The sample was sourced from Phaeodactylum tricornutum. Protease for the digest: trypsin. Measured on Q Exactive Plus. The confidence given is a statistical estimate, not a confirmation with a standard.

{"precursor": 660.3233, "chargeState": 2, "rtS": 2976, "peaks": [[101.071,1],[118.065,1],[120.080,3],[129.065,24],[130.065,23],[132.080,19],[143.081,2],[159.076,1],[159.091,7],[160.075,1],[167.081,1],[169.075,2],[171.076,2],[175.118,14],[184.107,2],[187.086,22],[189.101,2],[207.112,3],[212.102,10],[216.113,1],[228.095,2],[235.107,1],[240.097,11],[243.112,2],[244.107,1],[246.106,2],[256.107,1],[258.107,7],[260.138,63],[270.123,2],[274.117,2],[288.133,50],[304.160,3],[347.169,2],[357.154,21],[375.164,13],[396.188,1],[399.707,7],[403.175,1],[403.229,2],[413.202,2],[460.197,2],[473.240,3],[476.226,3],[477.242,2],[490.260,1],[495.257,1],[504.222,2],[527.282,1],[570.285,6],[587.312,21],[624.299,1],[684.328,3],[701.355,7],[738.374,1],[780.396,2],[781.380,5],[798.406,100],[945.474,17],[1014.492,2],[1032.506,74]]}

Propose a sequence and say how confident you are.
TWSFPNPSVER (0.99)

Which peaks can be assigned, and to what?
120.080 [imm. F], 159.091 [imm. W], 175.118 [y1], 184.107 [PN-CO internal], 207.112 [SF-CO internal], 212.102 [PN internal], 235.107 [SF internal], 256.107 [WS-H2O internal], 260.138 [a2], 270.123 [b2-H2O], 274.117 [WS internal], 288.133 [b2], 304.160 [y2], 347.169 [a3], 357.154 [b3-H2O], 375.164 [b3], 396.188 [PNPS internal], 399.707 [y7++], 403.229 [y3], 413.202 [PSVE internal], 473.240 [y8++], 490.260 [y4], 495.257 [PNPSV internal], 504.222 [b4-H2O], 570.285 [y5-NH3], 587.312 [y5], 624.299 [PNPSVE internal], 684.328 [y6-NH3], 701.355 [y6], 780.396 [y7-H2O], 781.380 [y7-NH3], 798.406 [y7], 945.474 [y8], 1014.492 [y9-H2O], 1032.506 [y9]

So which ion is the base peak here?
Identity of m/z 798.406: y7 - the last 7 residues (PNPSVER), charge 1+.

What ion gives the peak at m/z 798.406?
Peak at m/z 798.406, assigned y7: the last 7 residues (PNPSVER), charge 1+.

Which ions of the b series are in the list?
b2 and b3.

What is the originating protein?
Uncharacterized protein (PTTT1_LOCUS37578, A0A8J9SBM9), residues 47 to 57; number of other genes with the same peptide: 1.